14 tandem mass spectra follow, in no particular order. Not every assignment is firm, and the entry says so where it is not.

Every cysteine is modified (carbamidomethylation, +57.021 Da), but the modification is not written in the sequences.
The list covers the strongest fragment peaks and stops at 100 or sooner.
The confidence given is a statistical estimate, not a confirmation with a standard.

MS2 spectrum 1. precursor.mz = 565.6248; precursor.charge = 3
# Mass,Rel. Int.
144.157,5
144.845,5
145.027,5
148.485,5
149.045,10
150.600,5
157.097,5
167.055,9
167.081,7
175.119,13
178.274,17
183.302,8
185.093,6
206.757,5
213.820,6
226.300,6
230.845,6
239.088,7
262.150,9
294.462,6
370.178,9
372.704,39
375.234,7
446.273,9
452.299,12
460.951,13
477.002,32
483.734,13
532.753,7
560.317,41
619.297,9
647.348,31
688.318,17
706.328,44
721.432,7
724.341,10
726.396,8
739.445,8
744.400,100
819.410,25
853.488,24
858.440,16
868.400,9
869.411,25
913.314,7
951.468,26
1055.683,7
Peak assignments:
internal PS-CO	157.097
internal PS-H2O	167.081
y1	175.119
internal PS	185.093
y2	262.150
internal PSNA	370.178
y7²⁺	372.704
y3	375.234
y4	446.273
b4-H3PO4	452.299
y5	560.317
b5-H2O	619.297
y6	647.348
b6-H2O	706.328
b6	724.341
y7-H2O	726.396
b7-H3PO4	739.445
y7	744.400
b7-H2O	819.410
b8-H3PO4	853.488
y8	858.440
b8	951.468
Putative peptide: RLS[Phospho]ISSLNPSNALSR
Confidence in the match: probable
Other candidates: none close
Calculated mass: 1693.8512 Da
Explained intensity: 65%
Bond coverage: 9 of 14

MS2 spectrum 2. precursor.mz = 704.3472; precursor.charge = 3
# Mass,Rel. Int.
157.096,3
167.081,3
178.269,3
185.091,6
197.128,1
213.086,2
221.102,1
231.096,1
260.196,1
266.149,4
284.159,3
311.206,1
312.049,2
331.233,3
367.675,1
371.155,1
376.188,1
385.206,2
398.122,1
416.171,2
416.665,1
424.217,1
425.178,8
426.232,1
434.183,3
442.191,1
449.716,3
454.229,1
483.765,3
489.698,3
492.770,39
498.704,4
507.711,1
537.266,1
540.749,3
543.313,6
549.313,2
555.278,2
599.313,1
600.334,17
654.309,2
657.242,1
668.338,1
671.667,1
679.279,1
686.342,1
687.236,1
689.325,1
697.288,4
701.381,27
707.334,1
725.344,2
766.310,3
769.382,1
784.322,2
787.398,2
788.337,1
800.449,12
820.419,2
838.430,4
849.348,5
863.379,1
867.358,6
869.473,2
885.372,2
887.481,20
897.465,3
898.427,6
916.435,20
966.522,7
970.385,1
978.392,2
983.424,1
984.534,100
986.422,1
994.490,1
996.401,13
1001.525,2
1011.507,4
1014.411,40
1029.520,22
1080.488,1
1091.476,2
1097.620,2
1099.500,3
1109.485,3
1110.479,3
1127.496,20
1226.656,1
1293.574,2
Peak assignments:
internal PS-CO	157.096
internal PS-H2O	167.081
internal PS	185.091
internal PD	213.086
internal TE	231.096
y2	260.196
internal PSV-H2O	266.149
internal PSV	284.159
b3-H2O	311.206
y3	331.233
internal TGPD	371.155
internal PSVT	385.206
b8-H2O²⁺	434.183
y10-H2O²⁺	483.765
y10²⁺	492.770
b9-H2O²⁺	498.704
b9²⁺	507.711
y5	543.313
y11²⁺	549.313
b6-H3PO4	599.313
y6	600.334
b6-H2O	679.279
b7-H3PO4	686.342
b6	697.288
y7	701.381
b7-H2O	766.310
b7	784.322
b8-H3PO4	787.398
y8	800.449
b8-H2O	867.358
y9-H2O	869.473
b8	885.372
y9	887.481
b9-H3PO4	916.435
y10-H2O	966.522
y10	984.534
a9	986.422
b9-H2O	996.401
b9	1014.411
b10-H3PO4	1029.520
y11	1097.620
a10	1099.500
b10-H2O	1109.485
b10-NH3	1110.479
b10	1127.496
y12	1226.656
b12-H2O	1293.574
Putative peptide: KISS[Phospho]SNSTEIPSVTGPDALK
Confidence in the match: uncertain
Other candidates: KIS[Phospho]SSNSTEIPSVTGPDALK [uncertain]; KISSS[Phospho]NSTEIPSVTGPDALK [outside chance]

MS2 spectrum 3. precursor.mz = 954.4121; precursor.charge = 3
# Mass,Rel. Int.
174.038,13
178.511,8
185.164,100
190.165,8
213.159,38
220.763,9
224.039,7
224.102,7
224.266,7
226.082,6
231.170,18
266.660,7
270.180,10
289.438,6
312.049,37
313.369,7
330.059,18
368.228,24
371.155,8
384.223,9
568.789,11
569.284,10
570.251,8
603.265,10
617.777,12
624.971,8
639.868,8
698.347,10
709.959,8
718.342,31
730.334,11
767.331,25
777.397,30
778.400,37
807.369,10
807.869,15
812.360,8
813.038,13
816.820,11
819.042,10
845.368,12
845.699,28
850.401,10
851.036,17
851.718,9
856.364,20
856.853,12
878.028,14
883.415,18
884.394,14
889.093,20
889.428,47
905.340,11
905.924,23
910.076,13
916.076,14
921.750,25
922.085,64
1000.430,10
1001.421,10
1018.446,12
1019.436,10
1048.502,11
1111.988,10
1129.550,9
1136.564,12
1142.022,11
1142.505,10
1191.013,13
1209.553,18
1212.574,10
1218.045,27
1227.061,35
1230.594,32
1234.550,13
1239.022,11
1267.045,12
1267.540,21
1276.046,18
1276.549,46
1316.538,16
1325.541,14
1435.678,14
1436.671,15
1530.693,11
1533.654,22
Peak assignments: nothing assigned
Putative peptide: no peptide assigned

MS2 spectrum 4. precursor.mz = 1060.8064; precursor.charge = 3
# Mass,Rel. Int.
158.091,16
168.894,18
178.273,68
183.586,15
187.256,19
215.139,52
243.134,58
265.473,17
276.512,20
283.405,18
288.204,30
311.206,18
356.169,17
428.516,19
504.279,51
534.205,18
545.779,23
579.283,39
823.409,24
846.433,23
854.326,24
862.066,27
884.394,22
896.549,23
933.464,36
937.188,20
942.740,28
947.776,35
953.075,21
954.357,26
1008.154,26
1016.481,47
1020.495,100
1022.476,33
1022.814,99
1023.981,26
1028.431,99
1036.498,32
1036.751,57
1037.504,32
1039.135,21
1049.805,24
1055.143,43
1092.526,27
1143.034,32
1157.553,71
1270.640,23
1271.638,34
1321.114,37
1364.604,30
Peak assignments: nothing assigned
Putative peptide: no confident match

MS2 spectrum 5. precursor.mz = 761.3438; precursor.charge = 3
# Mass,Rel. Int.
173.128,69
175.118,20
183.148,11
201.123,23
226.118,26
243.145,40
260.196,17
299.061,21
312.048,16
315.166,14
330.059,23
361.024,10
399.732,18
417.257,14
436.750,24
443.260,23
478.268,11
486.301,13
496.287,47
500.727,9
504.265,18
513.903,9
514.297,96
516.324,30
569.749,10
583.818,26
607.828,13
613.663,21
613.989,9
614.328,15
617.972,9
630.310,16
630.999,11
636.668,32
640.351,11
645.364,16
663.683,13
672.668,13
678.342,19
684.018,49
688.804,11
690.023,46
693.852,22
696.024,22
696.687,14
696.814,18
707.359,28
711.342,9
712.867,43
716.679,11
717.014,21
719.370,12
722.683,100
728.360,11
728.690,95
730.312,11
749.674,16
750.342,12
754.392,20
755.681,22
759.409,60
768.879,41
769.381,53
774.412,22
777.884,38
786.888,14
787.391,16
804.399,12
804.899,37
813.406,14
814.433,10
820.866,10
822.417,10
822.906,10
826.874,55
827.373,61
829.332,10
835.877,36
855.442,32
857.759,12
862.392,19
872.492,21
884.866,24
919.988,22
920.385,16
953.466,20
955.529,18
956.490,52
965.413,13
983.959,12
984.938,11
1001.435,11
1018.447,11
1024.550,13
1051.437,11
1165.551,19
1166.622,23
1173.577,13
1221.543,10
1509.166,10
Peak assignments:
a2	173.128
y1	175.118
b2	201.123
b3	315.166
y3	417.257
y7²⁺	436.750
b4	443.260
y8-H3PO4²⁺	478.268
a5	486.301
b5-H2O	496.287
b5	514.297
y4	516.324
y5	645.364
prec-H3PO4³⁺	728.690
y6	759.409
b7	774.412
y14-H3PO4²⁺	835.877
y7	872.492
y14²⁺	884.866
y15²⁺	920.385
y8-H3PO4	955.529
Putative peptide: SLNKAPYSSNS[Phospho]T[Phospho]LNEVNKR
Confidence in the match: uncertain
Other candidates: SLNKAPYSS[Phospho]NST[Phospho]LNEVNKR [outside chance]; SLNKAPYS[Phospho]SNST[Phospho]LNEVNKR [outside chance]

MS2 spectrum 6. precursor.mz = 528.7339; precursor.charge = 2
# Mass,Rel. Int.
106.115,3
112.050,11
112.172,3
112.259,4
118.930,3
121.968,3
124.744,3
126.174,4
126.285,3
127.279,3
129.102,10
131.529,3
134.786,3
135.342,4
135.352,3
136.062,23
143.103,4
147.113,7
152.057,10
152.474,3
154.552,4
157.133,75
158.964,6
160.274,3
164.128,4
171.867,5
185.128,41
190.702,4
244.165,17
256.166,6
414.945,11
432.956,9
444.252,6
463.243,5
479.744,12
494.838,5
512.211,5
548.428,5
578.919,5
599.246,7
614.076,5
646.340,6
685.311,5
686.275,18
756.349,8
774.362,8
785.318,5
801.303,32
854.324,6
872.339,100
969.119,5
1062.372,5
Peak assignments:
y1-H2O	129.102
y1	147.113
a2	157.133
b2	185.128
y2	244.165
b3	256.166
prec-H3PO4²⁺	479.744
y4	512.211
y5	599.246
y6	686.275
y8-H3PO4	774.362
y7	801.303
y8-H2O	854.324
y8	872.339
Putative peptide: ALADSSST[Phospho]PK
Confidence in the match: uncertain
Other candidates: ALADSSS[Phospho]TPK [outside chance]; ALADSS[Phospho]STPK [outside chance]

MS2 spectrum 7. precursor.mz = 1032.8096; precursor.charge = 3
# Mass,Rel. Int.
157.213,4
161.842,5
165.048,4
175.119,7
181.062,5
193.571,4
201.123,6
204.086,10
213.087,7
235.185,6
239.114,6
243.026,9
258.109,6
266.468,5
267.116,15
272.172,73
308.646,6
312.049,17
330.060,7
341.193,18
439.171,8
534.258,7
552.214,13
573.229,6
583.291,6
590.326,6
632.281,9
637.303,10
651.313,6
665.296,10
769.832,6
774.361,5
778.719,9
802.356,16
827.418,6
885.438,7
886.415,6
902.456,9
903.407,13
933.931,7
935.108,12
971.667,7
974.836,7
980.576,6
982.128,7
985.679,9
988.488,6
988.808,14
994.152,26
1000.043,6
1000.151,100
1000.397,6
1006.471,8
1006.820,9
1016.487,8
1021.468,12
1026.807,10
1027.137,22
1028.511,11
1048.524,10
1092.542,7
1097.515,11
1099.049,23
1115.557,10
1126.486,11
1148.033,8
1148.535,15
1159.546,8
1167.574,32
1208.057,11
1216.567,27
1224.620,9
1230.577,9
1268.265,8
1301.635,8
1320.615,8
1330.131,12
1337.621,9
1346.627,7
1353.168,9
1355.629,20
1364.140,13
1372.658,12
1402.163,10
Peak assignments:
y1	175.119
internal HT	239.114
internal EGA	258.109
a2	267.116
y2	272.172
y3-H3PO4	341.193
y3	439.171
b5	552.214
y10-H3PO4²⁺	583.291
y10²⁺	632.281
a6	637.303
b12²⁺	651.313
b6	665.296
y13²⁺	769.832
a7	774.361
b7	802.356
b8	903.407
y17²⁺	933.931
a9	988.488
prec-H3PO4³⁺	1000.151
b9	1016.487
prec-H2O³⁺	1026.807
prec-NH3³⁺	1027.137
y9-H3PO4	1028.511
y20-H3PO4²⁺	1048.524
y20²⁺	1097.515
y21-H3PO4²⁺	1099.049
b10	1115.557
y9	1126.486
y21²⁺	1148.033
y21²⁺ 13C	1148.535
y22-H3PO4²⁺	1167.574
y22-NH3²⁺	1208.057
y22²⁺	1216.567
b11	1230.577
b12	1301.635
b25-H2O²⁺	1320.615
b26-H3PO4²⁺	1364.140
b13	1372.658
Putative peptide: YMEGAIHTLVDAAVSSSTHTENNTKS[Phospho]PR
Confidence in the match: secure
Other candidates: none close
Calculated mass: 3095.4019 Da
Explained intensity: 61%
Bond coverage: 15 of 27

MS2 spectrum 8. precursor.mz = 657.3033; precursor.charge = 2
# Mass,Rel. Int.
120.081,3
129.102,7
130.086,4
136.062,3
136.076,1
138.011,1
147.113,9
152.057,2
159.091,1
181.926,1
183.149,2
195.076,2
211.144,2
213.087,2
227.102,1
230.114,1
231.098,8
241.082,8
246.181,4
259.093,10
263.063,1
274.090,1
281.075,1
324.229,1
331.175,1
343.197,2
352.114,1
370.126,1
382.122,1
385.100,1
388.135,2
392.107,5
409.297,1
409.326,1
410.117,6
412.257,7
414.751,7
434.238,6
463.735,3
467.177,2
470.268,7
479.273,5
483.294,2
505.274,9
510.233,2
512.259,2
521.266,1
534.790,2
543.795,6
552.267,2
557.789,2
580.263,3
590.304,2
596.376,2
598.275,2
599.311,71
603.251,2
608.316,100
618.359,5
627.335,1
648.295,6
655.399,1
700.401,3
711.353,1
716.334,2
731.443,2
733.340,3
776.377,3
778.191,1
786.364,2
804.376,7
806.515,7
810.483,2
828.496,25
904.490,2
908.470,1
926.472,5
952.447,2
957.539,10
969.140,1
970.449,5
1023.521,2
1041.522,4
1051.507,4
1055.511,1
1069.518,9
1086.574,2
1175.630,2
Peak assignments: nothing assigned
Putative peptide: unknown

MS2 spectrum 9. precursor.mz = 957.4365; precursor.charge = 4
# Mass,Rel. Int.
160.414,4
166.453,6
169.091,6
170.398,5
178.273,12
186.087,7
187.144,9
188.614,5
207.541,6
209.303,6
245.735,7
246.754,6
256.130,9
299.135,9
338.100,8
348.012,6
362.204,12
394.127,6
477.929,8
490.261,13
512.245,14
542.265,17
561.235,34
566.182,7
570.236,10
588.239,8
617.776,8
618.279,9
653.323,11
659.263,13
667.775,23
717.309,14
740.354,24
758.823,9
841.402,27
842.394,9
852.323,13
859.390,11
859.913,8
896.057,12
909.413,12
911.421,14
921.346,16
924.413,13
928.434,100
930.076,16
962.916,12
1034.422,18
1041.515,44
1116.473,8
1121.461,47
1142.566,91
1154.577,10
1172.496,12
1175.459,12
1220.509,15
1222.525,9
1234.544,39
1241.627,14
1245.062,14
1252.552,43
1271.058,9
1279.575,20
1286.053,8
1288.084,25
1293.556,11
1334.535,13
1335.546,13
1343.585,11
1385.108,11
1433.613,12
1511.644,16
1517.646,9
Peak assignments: nothing assigned
Putative peptide: no confident match

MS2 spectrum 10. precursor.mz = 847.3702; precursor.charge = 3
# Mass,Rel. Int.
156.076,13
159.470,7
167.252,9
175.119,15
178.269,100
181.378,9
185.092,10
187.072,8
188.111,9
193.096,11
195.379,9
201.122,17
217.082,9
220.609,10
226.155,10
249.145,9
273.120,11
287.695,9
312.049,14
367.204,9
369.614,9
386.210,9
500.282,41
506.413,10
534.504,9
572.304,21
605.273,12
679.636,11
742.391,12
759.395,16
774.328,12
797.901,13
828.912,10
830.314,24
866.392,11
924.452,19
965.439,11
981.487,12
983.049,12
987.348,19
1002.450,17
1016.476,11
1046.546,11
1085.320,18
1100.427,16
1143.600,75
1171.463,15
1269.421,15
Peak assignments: nothing assigned
Putative peptide: none found

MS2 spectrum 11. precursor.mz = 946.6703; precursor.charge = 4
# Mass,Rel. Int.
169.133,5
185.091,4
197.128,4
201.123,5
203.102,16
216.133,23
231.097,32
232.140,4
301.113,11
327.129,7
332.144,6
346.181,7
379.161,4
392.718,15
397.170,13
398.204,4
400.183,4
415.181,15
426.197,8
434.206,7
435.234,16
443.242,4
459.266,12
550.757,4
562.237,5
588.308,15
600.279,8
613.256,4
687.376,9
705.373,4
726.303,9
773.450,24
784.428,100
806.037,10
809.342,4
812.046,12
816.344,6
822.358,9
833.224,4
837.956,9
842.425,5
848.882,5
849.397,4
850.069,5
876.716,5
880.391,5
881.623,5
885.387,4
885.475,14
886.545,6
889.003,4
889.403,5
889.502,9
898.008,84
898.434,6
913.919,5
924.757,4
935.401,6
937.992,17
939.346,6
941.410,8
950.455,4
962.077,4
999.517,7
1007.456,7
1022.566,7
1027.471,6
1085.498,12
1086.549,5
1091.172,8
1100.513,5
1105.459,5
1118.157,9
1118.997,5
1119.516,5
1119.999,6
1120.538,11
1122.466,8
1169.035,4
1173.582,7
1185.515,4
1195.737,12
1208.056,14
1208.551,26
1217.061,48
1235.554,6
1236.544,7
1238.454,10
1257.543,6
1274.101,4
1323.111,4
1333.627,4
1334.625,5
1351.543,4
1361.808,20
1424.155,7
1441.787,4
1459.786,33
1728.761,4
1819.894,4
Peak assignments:
a2	203.102
b2	231.097
y2	232.140
internal GQD	301.113
internal PDN	327.129
b3	332.144
y3	346.181
y7²⁺	392.718
internal VGQD	400.183
b4-H3PO4	415.181
internal PDNV	426.197
y8²⁺	443.242
y4	459.266
y5	588.308
y6	687.376
y7	784.428
y23³⁺	849.397
y8	885.475
b17²⁺	935.401
y9	999.517
y10	1086.549
y30³⁺	1091.172
y20²⁺	1118.997
y20²⁺ 13C	1119.516
y20²⁺ 13C2	1119.999
y11	1173.582
y22-H2O²⁺	1208.056
y22-NH3²⁺	1208.551
y22²⁺	1217.061
b11	1238.454
b12	1351.543
y15	1728.761
Putative peptide: TETT[Phospho]PDNVGQDIPVNAHSVHEECSSNTPVEINGR
Confidence in the match: probable
Other candidates: none close
Calculated mass: 3782.6479 Da
Explained intensity: 43%
Bond coverage: 18 of 33

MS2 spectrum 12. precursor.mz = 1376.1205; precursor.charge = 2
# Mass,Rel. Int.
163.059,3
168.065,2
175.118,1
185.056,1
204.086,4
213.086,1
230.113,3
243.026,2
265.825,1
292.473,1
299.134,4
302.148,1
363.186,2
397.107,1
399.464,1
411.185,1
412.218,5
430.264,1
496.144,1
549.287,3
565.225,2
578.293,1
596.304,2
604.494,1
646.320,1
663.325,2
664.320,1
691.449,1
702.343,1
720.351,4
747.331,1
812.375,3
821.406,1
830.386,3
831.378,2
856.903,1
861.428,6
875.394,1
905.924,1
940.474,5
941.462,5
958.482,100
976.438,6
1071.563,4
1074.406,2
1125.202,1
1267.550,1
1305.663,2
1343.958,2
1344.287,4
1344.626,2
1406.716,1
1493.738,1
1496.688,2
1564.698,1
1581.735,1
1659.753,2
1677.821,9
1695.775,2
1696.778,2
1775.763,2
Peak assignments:
b2-NH3	213.086
b2	230.113
b3-H3PO4	299.134
y3	363.186
b3	397.107
b4-H3PO4	412.218
y5	549.287
internal PPTNSV	596.304
b6-H3PO4	646.320
y6	663.325
y6 13C	664.320
y8	861.428
b8-H3PO4	875.394
y9-H2O	940.474
y9-NH3	941.462
y9	958.482
b9-H3PO4	976.438
y10	1071.563
b9	1074.406
y12	1305.663
y13	1406.716
y14	1493.738
y16	1677.821
b16-H3PO4	1695.775
b16-H3PO4 13C	1696.778
b16-H2O	1775.763
Putative peptide: TQS[Phospho]ISFDNTPSSTSFIPPTNSVSEK
Confidence in the match: uncertain
Other candidates: TQSISFDNT[Phospho]PSSTSFIPPTNSVSEK [outside chance]; TQSIS[Phospho]FDNTPSSTSFIPPTNSVSEK [outside chance]

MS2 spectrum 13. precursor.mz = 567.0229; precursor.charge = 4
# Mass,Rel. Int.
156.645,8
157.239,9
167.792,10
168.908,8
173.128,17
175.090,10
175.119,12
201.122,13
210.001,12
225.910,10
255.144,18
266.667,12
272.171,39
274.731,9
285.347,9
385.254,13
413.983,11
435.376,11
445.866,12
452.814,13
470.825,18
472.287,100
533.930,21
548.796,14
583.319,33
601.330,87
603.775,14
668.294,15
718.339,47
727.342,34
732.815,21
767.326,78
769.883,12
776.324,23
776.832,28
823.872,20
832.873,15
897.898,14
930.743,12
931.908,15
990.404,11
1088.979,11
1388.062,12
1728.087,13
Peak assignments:
internal SL-CO	173.128
y1	175.119
internal SL	201.122
y2-NH3	255.144
y2	272.171
y3	385.254
b10³⁺	445.866
y4	472.287
y5-H2O	583.319
y5	601.330
b9²⁺	603.775
b10²⁺	668.294
b12-H3PO4²⁺	727.342
b11²⁺	732.815
b12-H2O²⁺	767.326
b12²⁺	776.324
b12²⁺ 13C	776.832
b13-H2O²⁺	823.872
b13²⁺	832.873
b15-H2O²⁺	931.908
Putative peptide: LYTRRS[Phospho]HPDEESLESLPR
Confidence in the match: favoured
Other candidates: LYT[Phospho]RRSHPDEESLESLPR [outside chance]

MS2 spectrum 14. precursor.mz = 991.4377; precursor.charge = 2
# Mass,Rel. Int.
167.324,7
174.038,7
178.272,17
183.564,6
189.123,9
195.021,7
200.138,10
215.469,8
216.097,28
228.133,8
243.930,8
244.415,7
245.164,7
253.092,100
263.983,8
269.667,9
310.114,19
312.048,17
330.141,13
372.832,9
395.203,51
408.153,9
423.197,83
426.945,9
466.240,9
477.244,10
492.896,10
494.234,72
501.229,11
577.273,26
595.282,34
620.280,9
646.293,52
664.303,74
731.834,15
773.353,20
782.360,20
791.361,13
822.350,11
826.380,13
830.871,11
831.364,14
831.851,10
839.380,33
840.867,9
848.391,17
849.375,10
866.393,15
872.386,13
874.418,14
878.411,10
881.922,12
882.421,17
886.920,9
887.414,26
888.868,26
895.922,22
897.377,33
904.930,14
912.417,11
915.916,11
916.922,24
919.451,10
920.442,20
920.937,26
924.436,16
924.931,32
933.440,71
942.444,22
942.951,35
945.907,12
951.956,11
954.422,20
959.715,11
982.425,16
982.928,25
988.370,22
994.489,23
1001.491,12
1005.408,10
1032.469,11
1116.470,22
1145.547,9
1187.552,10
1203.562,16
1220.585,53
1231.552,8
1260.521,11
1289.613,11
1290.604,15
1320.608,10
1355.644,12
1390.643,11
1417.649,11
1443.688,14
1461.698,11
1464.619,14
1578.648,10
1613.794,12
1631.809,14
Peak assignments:
y2	189.123
internal NL-CO	200.138
internal NT	216.097
internal NL	228.133
b2	253.092
b3	310.114
internal NTN	330.141
a4	395.203
b4	423.197
a5	466.240
b5	494.234
y5-NH3	501.229
b6-H2O	577.273
b6	595.282
b7-H3PO4	664.303
y8-H2O	791.361
y9-H2O	848.391
y9-NH3	849.375
y9	866.393
b17-NH3²⁺	888.868
b17²⁺	897.377
b18-H3PO4²⁺	904.930
prec-H3PO4²⁺	942.444
prec-H3PO4²⁺ 13C	942.951
prec-H2O²⁺	982.425
prec-NH3²⁺	982.928
b9	988.370
y10	994.489
b10	1116.470
y12-NH3	1203.562
y12	1220.585
b12	1260.521
y13-H3PO4	1289.613
y13-H3PO4 13C	1290.604
y14-H3PO4	1390.643
y15-H3PO4	1461.698
b14	1464.619
b15	1578.648
y17-H3PO4	1631.809
Putative peptide: HDGIATS[Phospho]PEKGSGFNTNLG
Confidence in the match: secure
Other candidates: none close
Calculated mass: 1980.8578 Da
Explained intensity: 53%
Bond coverage: 12 of 18

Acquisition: Species in the dataset: Saccharomyces cerevisiae and Homo sapiens. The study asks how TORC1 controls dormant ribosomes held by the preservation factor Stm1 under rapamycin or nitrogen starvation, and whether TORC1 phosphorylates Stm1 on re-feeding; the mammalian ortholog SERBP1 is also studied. Acquisition was done on Orbitrap Fusion Lumos.